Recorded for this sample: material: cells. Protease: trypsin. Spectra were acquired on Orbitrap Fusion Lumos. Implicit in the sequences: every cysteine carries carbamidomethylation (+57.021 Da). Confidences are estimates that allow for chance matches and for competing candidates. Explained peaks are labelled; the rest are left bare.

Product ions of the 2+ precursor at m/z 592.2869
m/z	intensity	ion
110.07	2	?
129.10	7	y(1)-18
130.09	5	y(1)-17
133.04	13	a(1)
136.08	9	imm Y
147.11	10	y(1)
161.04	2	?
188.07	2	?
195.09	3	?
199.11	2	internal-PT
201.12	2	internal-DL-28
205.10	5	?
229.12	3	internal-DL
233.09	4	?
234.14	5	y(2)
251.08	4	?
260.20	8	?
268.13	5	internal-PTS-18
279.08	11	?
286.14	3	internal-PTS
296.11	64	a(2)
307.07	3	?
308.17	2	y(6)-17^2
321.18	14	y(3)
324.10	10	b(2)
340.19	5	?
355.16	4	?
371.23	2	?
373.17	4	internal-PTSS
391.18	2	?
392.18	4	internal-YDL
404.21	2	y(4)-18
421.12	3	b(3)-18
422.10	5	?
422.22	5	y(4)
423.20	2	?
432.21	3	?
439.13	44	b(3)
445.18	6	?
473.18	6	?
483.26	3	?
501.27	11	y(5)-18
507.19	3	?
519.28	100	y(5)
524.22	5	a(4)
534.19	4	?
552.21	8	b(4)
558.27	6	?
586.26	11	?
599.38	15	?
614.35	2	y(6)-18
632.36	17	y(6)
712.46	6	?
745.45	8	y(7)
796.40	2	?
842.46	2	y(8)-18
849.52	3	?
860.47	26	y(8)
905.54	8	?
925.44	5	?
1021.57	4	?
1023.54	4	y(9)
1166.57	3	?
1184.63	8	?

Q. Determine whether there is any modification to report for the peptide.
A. No, none to report.

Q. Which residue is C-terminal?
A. K, lysine.

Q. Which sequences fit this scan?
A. CYDLIPTSSK - near certain, 99%
Further peaks fit a co-eluting peptide: YDGHLPIEIK (2+, m/z 592.82): y(2) 260.20, b(4) 473.18, b(5) 586.26, y(5) 599.38, y(6) 712.46, b(7) 796.40, y(7) 849.52, b(8) 925.44, y(9) 1021.57